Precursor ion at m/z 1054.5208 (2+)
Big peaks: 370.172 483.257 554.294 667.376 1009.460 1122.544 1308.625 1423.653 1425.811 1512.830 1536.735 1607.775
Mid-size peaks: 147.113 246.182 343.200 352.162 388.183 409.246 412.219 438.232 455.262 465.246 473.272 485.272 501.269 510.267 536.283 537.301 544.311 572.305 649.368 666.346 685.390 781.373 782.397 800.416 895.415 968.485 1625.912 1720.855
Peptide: AGTGTLALDWLNNDEQYVK 99%
Molecular formula: C93H142N24O32 | Mass error: +2.3 ppm | Backbone bonds with an ion: 14 of 18 | Species: Photorhabdus laumondii | Measured neutral mass: 2107.027 Da
Marked peaks: 147.113 [y1], 246.182 [y2], 409.246 [y3], 537.301 [y4], 666.346 [y5], 781.373 [y6], 895.415 [y7], 1009.460 [y8], 1122.544 [y9], 1308.625 [y10], 1423.653 [y11], 1536.735 [y12], 1607.775 [y13], 1720.855 [y14], 388.183 [b5], 501.269 [b6], 572.305 [b7], 685.390 [b8], 800.416 [b9], 370.172 [b5-18], 483.257 [b6-18], 554.294 [b7-18], 667.376 [b8-18], 968.485 [b10-18], 473.272 [a6], 544.311 [a7], 343.200 [int(GTLA)]

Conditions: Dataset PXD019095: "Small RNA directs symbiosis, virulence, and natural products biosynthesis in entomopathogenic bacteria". The sample was prepared from Photorhabdus laumondii. Enzymatic digestion was performed using trypsin. Run on Q Exactive.